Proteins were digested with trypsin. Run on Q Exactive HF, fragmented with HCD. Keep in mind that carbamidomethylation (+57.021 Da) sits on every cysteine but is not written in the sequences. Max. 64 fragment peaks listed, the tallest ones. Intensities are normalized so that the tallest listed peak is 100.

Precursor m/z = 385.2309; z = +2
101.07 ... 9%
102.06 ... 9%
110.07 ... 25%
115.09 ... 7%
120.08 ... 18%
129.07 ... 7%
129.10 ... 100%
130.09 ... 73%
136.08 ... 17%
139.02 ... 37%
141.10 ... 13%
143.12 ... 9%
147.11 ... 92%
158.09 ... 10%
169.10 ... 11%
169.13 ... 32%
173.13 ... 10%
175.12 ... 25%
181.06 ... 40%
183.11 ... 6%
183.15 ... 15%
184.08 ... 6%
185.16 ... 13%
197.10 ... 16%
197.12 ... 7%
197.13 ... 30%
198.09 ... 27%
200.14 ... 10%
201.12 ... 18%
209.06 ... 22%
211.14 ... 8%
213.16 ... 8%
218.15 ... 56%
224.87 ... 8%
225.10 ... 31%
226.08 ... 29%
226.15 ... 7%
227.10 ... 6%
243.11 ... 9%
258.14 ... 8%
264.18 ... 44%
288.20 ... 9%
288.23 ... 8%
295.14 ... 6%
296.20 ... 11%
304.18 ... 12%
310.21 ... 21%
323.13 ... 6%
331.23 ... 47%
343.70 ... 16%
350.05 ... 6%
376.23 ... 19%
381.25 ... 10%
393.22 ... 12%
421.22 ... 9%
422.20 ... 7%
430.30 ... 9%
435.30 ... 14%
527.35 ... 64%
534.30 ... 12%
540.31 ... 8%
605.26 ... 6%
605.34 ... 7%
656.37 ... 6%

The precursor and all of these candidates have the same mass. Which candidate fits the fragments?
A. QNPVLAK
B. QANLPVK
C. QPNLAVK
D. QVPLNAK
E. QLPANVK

Answer: A, QNPVLAK. The counts of b and y ions that match are 7 for A, 1 for B, 2 for C, 2 for D and 1 for E.

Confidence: 99%
Explained peaks:
147.11 y(1)
218.15 y(2)
331.23 y(3)
430.30 y(4)
527.35 y(5)
264.18 y(5)²⁺
243.11 b(2)
129.10 y(1)-H2O
130.09 y(1)-NH3
200.14 y(2)-H2O
201.12 y(2)-NH3
225.10 b(2)-H2O
226.08 b(2)-NH3
323.13 b(3)-NH3
421.22 b(4)-H2O
422.20 b(4)-NH3
534.30 b(5)-H2O
605.34 b(6)-H2O
101.07 a(1)
376.23 precursor-H2O²⁺
169.13 int PV-CO
185.16 int VL-CO
197.13 int PV
213.16 int VL
310.21 int PVL
381.25 int PVLA